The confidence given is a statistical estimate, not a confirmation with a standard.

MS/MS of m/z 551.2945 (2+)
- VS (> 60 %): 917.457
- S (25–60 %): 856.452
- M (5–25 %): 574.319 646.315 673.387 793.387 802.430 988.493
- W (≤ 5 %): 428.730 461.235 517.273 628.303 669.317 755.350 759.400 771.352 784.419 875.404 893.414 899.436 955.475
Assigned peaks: 461.235 (y4+), 574.319 (y5+), 673.387 (y6+), 802.430 (y7+), 917.457 (y8+), 988.493 (y9+), 955.475 (b9+), 784.419 (y7-H2O+)
ID: LADEVLDQAK
Conf.: 0.99
PTMs: none
Explained intensity: 61%
Bond coverage: 7 of 9
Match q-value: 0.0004
Protein's organism: Clostridioides difficile
Neutral mass: 1100.574 Da
Residues whose order the peaks leave open: D7-A9

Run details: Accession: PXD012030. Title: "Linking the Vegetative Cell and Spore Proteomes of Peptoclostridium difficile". The sample analysed here came from Clostridioides difficile 630. Sample conditions: strain: 630; method: 15N metabolic labelling; ZIC-HILIC fractionation; nanoLC FT-ICR MS/MS. Enzymatic digestion was performed using trypsin.